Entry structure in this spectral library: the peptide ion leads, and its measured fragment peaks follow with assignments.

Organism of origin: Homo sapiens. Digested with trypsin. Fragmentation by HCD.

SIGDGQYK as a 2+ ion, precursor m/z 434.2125
[101.071,22] imm. Q, [105.066,23]
[110.071,178], [115.086,15]
[117.102,21], [120.081,24]
[127.050,15], [128.107,76]
[129.102,63] y1-H2O, [130.086,35] y1-NH3
[136.075,66] imm. Y, [137.116,18]
[143.081,11], [145.060,10] internal GD-CO
[147.112,53] y1, [157.097,22]
[173.055,22] internal GD, [173.128,999] a2
[175.119,34], [185.092,10]
[185.127,42], [186.087,63] internal GQ
[191.117,11], [198.939,10]
[198.953,18], [201.123,66] b2
[211.107,12], [220.628,11]
[221.103,13], [228.134,16]
[229.092,56], [230.077,17] internal GDG
[239.113,25], [247.103,41]
[249.098,15], [267.108,27]
[292.165,27] y2-H2O, [301.113,14] internal DGQ
[310.175,166] y2, [310.673,16]
[311.174,47], [326.175,38]
[336.118,16], [340.124,50]
[349.150,10] internal GQY, [352.693,16]
[358.134,57] internal GDGQ, [360.223,18]
[369.222,17], [385.242,11]
[410.166,17], [411.221,22]
[420.222,13] y3-H2O, [421.206,19] y3-NH3
[422.227,14], [427.577,11]
[440.248,62], [458.166,24]
[476.177,34], [478.228,20] y4-NH3
[487.249,36], [493.203,25]
[495.254,155] y4, [498.314,11]
[503.187,12], [504.170,21]
[514.285,26], [521.197,29]
[523.288,15], [524.289,32]
[539.316,19], [587.313,11]
[588.275,20], [602.276,43]
[610.282,33] y5, [620.338,26]
[621.341,75], [640.363,95]
[649.292,22] y6-H2O, [650.277,18] y6-NH3
[651.344,16], [652.360,16]
[667.302,510] y6, [684.365,53]
[703.386,15], [713.304,13]
[724.408,10], [731.317,68]
[751.396,15]
Estimated confidence: 99%

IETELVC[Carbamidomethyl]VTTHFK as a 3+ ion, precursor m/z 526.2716
[102.055,295] imm. E, [110.071,425] imm. H
[115.086,71], [116.016,63]
[120.081,443] imm. F, [129.102,99] y1-H2O
[130.086,65] y1-NH3, [133.043,300] imm. C(cam)
[136.075,79], [137.103,119]
[137.116,113], [140.070,95]
[143.117,62], [147.112,94] y1
[155.127,189], [169.133,370]
[173.128,83], [175.118,88]
[185.091,88], [185.127,90]
[185.164,222], [197.128,228]
[197.478,147], [197.485,83]
[201.123,102], [203.102,364]
[213.086,243], [213.160,67]
[215.139,550] a2, [231.097,708]
[232.111,125], [239.113,160]
[243.133,516] b2, [254.194,82]
[260.105,94], [262.118,86]
[285.133,136], [290.145,64]
[294.180,246] y2, [301.186,81]
[322.150,80] internal TTH-H2O, [324.118,112]
[326.170,99] b3-H2O, [340.160,153] internal TTH
[342.128,258] internal ETE-H2O, [344.180,395] b3
[345.154,124], [355.241,86]
[360.139,221] internal ETE, [363.165,96]
[368.708,126], [374.690,69]
[400.192,141], [406.740,227]
[412.218,71], [427.217,71]
[431.239,430] y3, [434.226,79]
[437.201,75], [439.228,65] internal VTTH
[444.222,68], [446.719,104] y7^2+
[453.219,75], [455.212,179] b4-H2O
[459.237,64], [469.285,111]
[473.223,201] b4, [481.214,77]
[487.229,70] internal TTHF, [496.252,76] y8^2+
[503.293,131], [520.251,70]
[532.287,253] y4, [540.289,73]
[541.281,68], [549.275,73]
[558.310,61] a5, [566.304,115]
[568.285,152], [586.303,118] b5
[594.299,79], [599.258,154]
[616.353,685], [623.321,96]
[633.335,590] y5, [640.347,77]
[651.319,388], [698.328,64]
[715.421,287], [718.331,91]
[732.401,441] y6, [736.409,204]
[746.326,110], [764.403,296]
[812.473,323], [841.417,141]
[874.422,67] y7-H2O, [892.432,999] y7
[991.499,528] y8, [1104.586,199] y9
Estimated confidence: 99%

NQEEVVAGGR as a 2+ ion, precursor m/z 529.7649
[110.071,163], [112.086,36] imm. R-NH3
[115.050,65] internal GG, [116.069,33]
[127.086,134], [129.065,43] internal AG
[129.102,261], [130.086,98]
[132.076,300], [136.075,53]
[141.101,35], [143.117,48]
[147.112,126], [155.080,38]
[158.092,77] y1-NH3, [171.075,31]
[173.091,54], [175.118,294] y1
[181.060,43], [184.071,42]
[189.086,93], [197.127,38]
[198.087,43], [208.107,74]
[209.055,123], [209.128,47]
[212.102,54], [213.086,33]
[214.154,39], [215.113,47] a2
[215.138,40], [217.081,139]
[225.097,46] b2-H2O, [226.081,248] b2-NH3
[226.117,31], [227.101,33]
[227.138,81], [228.133,39] internal VAG
[232.139,42] y2, [240.097,72] internal QE-H2O
[241.081,68] internal EE-H2O, [241.153,32]
[242.149,93], [243.108,308] b2
[244.091,46], [249.096,33]
[255.133,43], [257.123,63]
[258.107,65] internal QE, [259.091,36] internal EE
[262.138,35], [267.107,58]
[272.134,84] y3-NH3, [289.161,164] y3
[290.159,34], [296.087,70]
[304.160,49], [309.118,33]
[310.102,38], [337.113,57]
[338.097,122], [339.165,74]
[343.171,100] y4-NH3, [355.123,77] b3-NH3
[355.197,35], [355.663,34]
[360.197,476] y4, [372.149,98] b3
[383.190,37], [400.192,82]
[442.239,48] y5-NH3, [443.693,86]
[459.265,616] y5, [463.735,124] y9-H2O^2+
[466.154,78], [467.139,64]
[484.164,57] b4-NH3, [501.191,63] b4
[504.249,34], [512.243,44]
[520.283,60], [558.333,542] y6
[600.270,177], [619.275,45]
[634.313,37], [669.364,110] y7-H2O
[687.375,676] y7, [710.318,41]
[711.305,51], [728.328,180]
[748.318,58], [749.323,74]
[791.382,47], [798.408,125] y8-H2O
[816.417,999] y8, [826.400,42]
[841.411,93], [902.473,85]
[927.448,109] y9-NH3, [954.459,174]
Estimated confidence: 99%